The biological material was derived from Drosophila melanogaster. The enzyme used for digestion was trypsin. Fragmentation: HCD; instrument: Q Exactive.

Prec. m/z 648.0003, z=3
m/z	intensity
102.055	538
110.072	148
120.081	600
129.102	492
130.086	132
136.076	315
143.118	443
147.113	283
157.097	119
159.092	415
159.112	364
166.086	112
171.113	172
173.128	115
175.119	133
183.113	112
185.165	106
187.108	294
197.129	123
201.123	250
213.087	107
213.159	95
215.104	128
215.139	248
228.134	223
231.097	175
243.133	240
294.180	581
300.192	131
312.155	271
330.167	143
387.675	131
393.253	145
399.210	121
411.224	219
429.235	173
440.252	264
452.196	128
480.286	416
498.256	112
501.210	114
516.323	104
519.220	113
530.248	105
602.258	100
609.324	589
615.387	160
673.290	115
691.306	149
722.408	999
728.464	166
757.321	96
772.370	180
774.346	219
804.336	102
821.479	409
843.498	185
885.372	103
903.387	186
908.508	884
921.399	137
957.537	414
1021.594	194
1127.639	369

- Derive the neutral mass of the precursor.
  Neutral mass: 1940.979 Da; formula: (m/z − 1.00728) × 3.

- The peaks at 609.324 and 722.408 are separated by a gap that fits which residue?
  For a gap of 113.084, the match is leucine or isoleucine (L/I), with residue mass 113.084.

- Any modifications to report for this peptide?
  Yes. On the peptide: oxidation on M3.

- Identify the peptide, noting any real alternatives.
  VGM[Oxidation]NTTATEISVIESVFK
Assignment confidence: almost certain

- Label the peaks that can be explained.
  722.408 y6+, 908.508 y8+, 120.081 imm(F), 609.324 y5+, 294.180 y2+, 102.055 imm(E), 129.102 a2+, 480.286 y4+, 821.479 y7+, 159.112 internal SV-CO, 187.108 internal SV, 147.113 y1+, 312.155 internal EIS-H2O, 201.123 internal IS, 215.139 internal EI-CO, 243.133 internal EI, 774.346 b8-H2O+, 1021.594 y9+, 903.387 b9-H2O+, 231.097 internal TE, 429.235 internal EISV, 691.306 b7+, 393.253 y3+, 330.167 internal EIS, 921.399 b9+, 130.086 y1-NH3+, 300.192 internal ISV, 197.129 y3++, 157.097 b2+, 173.128 internal IS-CO, 673.290 b7-H2O+, 501.210 b5-H2O+, 519.220 b5+, 183.113 internal IS-H2O, 213.087 internal TE-H2O, 185.165 internal VI-CO, 602.258 b6-H2O+, 213.159 internal VI

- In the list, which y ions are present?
  y1, y2, y3, y4, y5, y6, y7, y8 and y9.

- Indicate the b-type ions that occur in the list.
  b2, b5, b7 and b9.

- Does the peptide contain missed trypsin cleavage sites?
  It has none.